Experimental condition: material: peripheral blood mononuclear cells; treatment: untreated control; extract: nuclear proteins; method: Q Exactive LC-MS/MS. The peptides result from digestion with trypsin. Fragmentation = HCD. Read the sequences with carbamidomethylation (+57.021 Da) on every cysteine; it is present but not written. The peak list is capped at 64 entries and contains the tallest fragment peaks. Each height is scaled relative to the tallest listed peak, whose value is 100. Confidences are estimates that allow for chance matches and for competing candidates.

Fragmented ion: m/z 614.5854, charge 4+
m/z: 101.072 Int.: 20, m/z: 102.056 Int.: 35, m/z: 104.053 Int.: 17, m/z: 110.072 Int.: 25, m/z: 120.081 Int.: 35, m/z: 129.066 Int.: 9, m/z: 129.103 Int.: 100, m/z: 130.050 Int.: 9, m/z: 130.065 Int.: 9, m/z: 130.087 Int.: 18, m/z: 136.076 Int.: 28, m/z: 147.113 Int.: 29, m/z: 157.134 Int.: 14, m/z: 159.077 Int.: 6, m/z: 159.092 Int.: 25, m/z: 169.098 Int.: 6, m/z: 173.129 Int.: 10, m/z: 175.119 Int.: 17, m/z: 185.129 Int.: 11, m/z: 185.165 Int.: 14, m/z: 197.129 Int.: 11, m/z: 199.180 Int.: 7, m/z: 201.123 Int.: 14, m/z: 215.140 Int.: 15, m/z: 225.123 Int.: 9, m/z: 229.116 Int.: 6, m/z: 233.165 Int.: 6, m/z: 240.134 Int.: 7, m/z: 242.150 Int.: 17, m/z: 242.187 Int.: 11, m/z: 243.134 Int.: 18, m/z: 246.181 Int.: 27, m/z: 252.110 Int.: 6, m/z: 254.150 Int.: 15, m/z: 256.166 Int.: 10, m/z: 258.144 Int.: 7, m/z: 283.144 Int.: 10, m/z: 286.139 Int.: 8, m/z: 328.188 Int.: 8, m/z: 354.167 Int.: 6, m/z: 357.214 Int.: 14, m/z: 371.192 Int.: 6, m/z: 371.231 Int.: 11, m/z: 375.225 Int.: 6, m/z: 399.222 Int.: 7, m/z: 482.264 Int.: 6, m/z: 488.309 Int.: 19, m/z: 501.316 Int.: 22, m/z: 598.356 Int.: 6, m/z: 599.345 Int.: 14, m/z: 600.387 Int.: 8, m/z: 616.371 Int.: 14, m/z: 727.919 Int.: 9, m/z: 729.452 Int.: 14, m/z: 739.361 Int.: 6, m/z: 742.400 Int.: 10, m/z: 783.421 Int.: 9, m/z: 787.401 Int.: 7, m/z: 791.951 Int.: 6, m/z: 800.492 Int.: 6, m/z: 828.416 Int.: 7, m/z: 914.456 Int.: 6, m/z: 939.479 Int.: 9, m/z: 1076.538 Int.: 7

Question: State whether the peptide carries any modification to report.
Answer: No modification to report.

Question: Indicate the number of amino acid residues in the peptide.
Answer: Peptide length = 20 residues.

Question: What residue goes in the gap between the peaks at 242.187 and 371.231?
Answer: Observed difference: 129.044. Matching residue: glutamate (E). Residue mass: 129.043.

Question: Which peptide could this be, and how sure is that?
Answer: IKELEEMQQRLQEALQLEVK 0.99

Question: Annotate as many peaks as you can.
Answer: 101.072 -> Imm-Q | 102.056 -> Imm-E | 104.053 -> Imm-M | 129.103 -> y1-H2O | 130.087 -> y1-NH3 | 147.113 -> y1 | 242.187 -> b2 | 246.181 -> y2 | 357.214 -> y3-H2O | 371.192 -> internal LQE | 371.231 -> b3 | 375.225 -> y3 | 488.309 -> y4 | 598.356 -> y5-H2O | 599.345 -> y5-NH3 | 616.371 -> y5 | 727.919 -> y12++ | 729.452 -> y6 | 742.400 -> b6 | 791.951 -> y13++ | 800.492 -> y7

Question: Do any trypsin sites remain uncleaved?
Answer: Missed after K2 and R10; count 2.

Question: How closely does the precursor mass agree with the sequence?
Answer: We calculate m/z 614.5861, so the error is -1.1 ppm.